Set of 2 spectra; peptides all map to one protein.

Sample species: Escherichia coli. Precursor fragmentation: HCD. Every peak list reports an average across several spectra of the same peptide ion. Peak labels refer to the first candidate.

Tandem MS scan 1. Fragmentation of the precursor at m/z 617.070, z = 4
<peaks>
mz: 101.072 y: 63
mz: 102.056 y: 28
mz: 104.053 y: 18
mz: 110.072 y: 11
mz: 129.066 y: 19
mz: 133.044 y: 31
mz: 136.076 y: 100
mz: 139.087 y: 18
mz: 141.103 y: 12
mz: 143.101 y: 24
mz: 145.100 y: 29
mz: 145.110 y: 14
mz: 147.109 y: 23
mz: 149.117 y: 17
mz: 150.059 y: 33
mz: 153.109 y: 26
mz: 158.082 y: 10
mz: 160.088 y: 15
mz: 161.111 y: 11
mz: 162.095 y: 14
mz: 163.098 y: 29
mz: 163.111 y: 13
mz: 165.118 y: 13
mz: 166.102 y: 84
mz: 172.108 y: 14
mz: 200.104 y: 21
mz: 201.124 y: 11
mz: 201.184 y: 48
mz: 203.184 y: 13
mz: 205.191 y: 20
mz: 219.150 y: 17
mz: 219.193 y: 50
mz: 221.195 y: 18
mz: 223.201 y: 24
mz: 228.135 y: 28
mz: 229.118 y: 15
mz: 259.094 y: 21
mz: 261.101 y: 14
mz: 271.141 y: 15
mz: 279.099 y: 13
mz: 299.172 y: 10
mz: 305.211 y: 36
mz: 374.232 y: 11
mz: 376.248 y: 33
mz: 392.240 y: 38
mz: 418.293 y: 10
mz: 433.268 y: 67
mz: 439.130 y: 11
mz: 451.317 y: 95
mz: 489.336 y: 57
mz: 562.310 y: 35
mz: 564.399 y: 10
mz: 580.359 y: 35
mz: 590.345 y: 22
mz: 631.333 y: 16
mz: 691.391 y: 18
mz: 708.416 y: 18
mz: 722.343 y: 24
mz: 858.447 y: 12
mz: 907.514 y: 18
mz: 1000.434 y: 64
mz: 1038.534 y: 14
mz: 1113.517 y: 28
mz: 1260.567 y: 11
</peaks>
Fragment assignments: 101.072 = imm Q, 102.056 = imm E, 133.044 = imm C(cam), 136.076 = imm Y, 271.141 = internal QAA, 299.172 = internal VQA, 305.211 = whole tag, 433.268 = b1, 439.130 = internal C(cam)YD, 451.317 = y1, 562.310 = b2, 580.359 = y2, 691.391 = y3-NH3, 708.416 = y3, 722.343 = b3, 907.514 = y5, 1000.434 = b5, 1113.517 = b6
Proposed sequence: (itraq8)-QEC(cam)YDLFVQAAQQEK(itraq8)
Confidence in the match: 99%

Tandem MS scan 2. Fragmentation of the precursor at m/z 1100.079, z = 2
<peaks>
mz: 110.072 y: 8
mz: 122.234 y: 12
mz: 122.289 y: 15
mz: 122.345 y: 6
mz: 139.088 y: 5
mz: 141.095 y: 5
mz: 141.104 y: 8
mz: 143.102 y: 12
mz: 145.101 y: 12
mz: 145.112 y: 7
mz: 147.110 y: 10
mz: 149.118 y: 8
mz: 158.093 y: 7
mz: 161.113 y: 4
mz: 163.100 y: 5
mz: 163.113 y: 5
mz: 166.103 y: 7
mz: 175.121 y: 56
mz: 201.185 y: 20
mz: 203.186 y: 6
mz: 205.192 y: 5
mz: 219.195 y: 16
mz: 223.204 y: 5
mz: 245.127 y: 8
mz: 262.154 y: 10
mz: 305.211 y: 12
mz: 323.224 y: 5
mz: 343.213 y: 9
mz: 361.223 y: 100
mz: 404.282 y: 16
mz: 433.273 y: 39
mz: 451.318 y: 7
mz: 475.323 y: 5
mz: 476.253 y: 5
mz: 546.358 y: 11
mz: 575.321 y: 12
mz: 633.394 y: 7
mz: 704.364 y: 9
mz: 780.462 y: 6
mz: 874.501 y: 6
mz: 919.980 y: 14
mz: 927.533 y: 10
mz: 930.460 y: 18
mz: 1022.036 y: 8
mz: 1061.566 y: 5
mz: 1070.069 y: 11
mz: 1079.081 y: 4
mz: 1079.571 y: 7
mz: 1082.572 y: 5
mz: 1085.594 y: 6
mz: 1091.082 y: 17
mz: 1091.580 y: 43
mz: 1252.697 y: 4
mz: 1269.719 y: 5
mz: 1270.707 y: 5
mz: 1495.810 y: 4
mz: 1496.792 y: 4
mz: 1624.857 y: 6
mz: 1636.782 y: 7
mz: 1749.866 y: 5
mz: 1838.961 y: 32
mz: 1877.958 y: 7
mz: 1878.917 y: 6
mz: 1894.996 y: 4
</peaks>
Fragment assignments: 158.093 = y1-NH3, 175.121 = y1, 245.127 = y2-NH3, 262.154 = y2, 305.211 = whole tag, 343.213 = y3-H2O, 361.223 = y3, 433.273 = b1, 476.253 = y4, 546.358 = b2, 575.321 = y5, 633.394 = b3, 704.364 = y6, 780.462 = b4, 919.980 = b12++, 927.533 = b5, 930.460 = y8, 1091.082 = prec-H2O++, 1091.580 = prec-NH3++, 1252.697 = b7-NH3, 1269.719 = b7, 1270.707 = b7 isotope, 1495.810 = b9, 1496.792 = b9 isotope, 1624.857 = b10, 1636.782 = y13-NH3, 1749.866 = y14-NH3, 1838.961 = b12
Proposed sequence: (itraq8)-QLSFFWRPEEVDVSR
Confidence in the match: 99%

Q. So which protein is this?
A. Ribonucleoside-diphosphate reductase 1 subunit beta (nrdB, P69924).

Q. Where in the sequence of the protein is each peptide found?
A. QLSFFWRPEEVDVSR (44-58), QECYDLFVQAAQQEK (271-285).

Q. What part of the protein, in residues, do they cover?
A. 30 of 376 residues; coverage 8%.